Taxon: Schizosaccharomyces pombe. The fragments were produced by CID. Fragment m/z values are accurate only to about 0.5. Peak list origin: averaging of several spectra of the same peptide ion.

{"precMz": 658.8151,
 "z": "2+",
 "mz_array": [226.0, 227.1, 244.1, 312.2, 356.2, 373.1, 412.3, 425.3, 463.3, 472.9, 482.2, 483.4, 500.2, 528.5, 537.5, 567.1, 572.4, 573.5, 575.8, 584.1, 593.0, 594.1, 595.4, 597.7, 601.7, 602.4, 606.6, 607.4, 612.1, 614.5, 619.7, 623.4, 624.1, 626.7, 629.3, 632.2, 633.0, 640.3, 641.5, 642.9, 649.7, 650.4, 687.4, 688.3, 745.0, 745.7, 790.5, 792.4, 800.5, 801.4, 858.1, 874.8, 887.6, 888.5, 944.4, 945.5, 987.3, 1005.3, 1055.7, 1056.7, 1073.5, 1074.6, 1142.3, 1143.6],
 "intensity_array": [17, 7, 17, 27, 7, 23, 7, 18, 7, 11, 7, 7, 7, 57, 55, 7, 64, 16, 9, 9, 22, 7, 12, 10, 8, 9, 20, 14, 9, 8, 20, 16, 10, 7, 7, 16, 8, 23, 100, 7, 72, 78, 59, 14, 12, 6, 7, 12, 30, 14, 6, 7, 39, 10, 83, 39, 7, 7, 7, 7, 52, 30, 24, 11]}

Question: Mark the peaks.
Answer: [(312.2, "y2"), (425.3, "y3"), (572.4, "y4"), (687.4, "y5"), (800.5, "y6"), (887.6, "y7"), (944.4, "y8"), (472.9, "y8(2+)"), (1073.5, "y9"), (537.5, "y9(2+)"), (244.1, "b2"), (373.1, "b3"), (593.0, "y10-18(2+)"), (356.2, "b3-17"), (412.3, "b4-18"), (500.2, "b5-17"), (649.7, "precursor-18(2+)"), (573.5, "y4 isotope"), (688.3, "y5 isotope"), (801.4, "y6 isotope"), (888.5, "y7 isotope"), (945.5, "y8 isotope"), (1074.6, "y9 isotope")]

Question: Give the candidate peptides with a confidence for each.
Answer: NEEGSLDFLHR
Confidence in the match: 99%